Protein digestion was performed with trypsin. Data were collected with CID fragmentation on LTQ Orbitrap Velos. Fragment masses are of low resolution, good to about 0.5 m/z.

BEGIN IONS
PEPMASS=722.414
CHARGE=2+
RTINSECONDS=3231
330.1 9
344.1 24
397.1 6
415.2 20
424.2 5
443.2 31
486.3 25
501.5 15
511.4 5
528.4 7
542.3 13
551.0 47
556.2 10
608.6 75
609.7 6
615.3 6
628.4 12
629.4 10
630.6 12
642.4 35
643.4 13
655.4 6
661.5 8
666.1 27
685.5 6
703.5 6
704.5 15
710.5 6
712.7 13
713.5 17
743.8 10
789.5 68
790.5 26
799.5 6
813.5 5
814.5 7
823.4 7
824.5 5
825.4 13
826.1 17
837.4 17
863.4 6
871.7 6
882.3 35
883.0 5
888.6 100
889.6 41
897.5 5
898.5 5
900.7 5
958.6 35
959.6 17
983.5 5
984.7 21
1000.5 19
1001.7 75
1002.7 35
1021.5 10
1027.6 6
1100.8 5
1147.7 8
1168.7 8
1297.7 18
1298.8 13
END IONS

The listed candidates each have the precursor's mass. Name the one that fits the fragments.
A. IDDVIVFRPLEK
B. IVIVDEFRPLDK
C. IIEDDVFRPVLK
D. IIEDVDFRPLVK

The peptide is IDDVIVFRPLEK (A). Matched fragment ions of the b and y series: 18 for A, 4 for B, 4 for C and 4 for D.

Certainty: 99%
What each peak is: 344.1 [b3], 415.2 [a4], 443.2 [b4], 486.3 [y4], 501.5 [y8++], 528.4 [a5], 551.0 [y9++], 556.2 [b5], 608.6 [y10++], 642.4 [y5], 643.4 [y5 13C], 655.4 [b6], 666.1 [y11++], 713.5 [prec-H2O++], 789.5 [y6], 790.5 [y6 13C], 871.7 [y7-NH3], 888.6 [y7], 889.6 [y7 13C], 958.6 [b8], 959.6 [b8 13C], 984.7 [y8-NH3], 1001.7 [y8], 1002.7 [y8 13C], 1027.6 [a9], 1100.8 [y9], 1168.7 [b10], 1297.7 [b11], 1298.8 [b11 13C]